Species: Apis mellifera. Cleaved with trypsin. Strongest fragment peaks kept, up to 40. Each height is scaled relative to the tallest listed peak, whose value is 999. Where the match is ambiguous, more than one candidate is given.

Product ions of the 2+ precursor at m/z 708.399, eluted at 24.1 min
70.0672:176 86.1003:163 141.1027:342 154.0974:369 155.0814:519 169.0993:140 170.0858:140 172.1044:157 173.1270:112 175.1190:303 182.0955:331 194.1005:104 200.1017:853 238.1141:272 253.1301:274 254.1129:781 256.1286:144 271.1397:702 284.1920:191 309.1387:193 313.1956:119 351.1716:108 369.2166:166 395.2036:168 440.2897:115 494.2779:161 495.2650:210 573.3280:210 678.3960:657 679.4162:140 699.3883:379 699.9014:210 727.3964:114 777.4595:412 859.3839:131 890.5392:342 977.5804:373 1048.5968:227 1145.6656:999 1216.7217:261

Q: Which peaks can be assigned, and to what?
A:
y1: 175.1190
y3: 395.2036
y4: 494.2779
y6: 678.3960
y7: 777.4595
y8: 890.5392
y9: 977.5804
y10: 1048.5968
y11: 1145.6656
y11²⁺: 573.3280
y12: 1216.7217
b2: 200.1017
b3: 271.1397
b2-H2O: 182.0955
b3-H2O: 253.1301
b3-NH3: 254.1129
b4-NH3: 351.1716
a2: 172.1044
parent-H2O²⁺: 699.3883
parent-NH3²⁺: 699.9014
internal AP-CO: 141.1027
internal AP: 169.0993
internal PAS-H2O: 238.1141
internal PAS: 256.1286
internal IVA: 284.1920
internal PASI: 369.2166
imm. P: 70.0672

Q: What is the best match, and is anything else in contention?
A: QAAPASIVAIVYGR
Confidence in the match: 99%

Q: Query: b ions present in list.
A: b2 and b3.